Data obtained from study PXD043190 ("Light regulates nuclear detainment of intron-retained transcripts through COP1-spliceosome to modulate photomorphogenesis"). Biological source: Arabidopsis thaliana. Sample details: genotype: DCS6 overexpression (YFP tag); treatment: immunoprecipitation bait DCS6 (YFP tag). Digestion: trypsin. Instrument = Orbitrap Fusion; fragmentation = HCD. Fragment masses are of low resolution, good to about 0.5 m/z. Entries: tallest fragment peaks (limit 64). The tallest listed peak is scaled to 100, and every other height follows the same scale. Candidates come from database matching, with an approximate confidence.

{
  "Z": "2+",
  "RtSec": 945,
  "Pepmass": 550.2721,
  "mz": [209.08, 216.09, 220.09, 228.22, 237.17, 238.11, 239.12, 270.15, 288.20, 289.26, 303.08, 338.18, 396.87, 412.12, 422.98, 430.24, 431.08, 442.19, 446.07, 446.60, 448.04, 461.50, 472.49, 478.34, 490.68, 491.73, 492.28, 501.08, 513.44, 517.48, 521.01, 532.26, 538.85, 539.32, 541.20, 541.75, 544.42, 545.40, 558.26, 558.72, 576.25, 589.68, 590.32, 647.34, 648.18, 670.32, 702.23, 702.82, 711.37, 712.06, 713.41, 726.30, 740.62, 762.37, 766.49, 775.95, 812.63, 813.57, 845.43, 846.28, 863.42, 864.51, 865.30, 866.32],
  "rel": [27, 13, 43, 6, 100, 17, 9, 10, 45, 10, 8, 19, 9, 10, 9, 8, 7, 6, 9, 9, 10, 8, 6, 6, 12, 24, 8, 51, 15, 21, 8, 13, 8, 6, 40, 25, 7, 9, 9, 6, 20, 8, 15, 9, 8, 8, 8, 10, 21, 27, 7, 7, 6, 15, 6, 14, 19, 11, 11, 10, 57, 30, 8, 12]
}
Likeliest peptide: VHTGDSSKPAT
Chance of being right: 99%
PTMs: none
Molecular formula: C45H74N14O18
Calculated monoisotopic mass: 1098.5306 Da
Cleavages seen: 5 of 10
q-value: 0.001
From protein: (thale cress) hypothetical protein (At4g39150, A0A384LIF6)
Location: 335-345
Protein's organism: Arabidopsis thaliana
Marked peaks: {"209.08": "a2", "237.17": "b2", "270.15": "y3-18", "288.20": "y3", "338.18": "b3", "492.28": "b5-18", "501.08": "y10^2", "541.20": "p-18^2", "590.32": "y6", "762.37": "y8", "845.43": "y9-18", "863.42": "y9", "864.51": "y9+i"}